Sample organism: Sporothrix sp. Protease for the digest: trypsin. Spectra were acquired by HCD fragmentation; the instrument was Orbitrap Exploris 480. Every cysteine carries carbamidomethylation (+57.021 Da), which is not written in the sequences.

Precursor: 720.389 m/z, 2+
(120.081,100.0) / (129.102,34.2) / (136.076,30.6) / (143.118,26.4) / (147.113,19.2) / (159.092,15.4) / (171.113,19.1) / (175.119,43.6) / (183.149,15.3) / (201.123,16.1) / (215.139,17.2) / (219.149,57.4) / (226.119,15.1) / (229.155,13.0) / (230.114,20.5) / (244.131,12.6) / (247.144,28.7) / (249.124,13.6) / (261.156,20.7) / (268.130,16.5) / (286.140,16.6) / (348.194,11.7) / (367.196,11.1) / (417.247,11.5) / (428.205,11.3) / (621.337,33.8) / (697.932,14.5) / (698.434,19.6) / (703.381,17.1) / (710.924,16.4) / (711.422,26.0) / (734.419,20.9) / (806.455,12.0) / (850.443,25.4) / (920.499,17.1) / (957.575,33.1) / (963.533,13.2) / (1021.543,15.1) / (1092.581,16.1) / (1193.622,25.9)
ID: VFTATWLGFGVNK
How sure: very high, 99%
Other contenders: -
PTMs: none; Formula: C70H102N16O17; Calculated monoisotopic mass: 1438.7609 Da; Backbone bonds with an ion: 9 of 12; Neutral mass: 1438.763 Da
Explained peaks: 120.081 = F immonium, 129.102 = y1-H2O, 143.118 = int(LG-CO), 147.113 = y1, 159.092 = W immonium, 171.113 = int(LG), 219.149 = a2, 244.131 = y2-NH3, 247.144 = b2, 249.124 = int(FT), 261.156 = y2, 348.194 = b3, 417.247 = y4, 621.337 = y6, 734.419 = y7, 920.499 = y8, 1021.543 = y9, 1092.581 = y10, 1193.622 = y11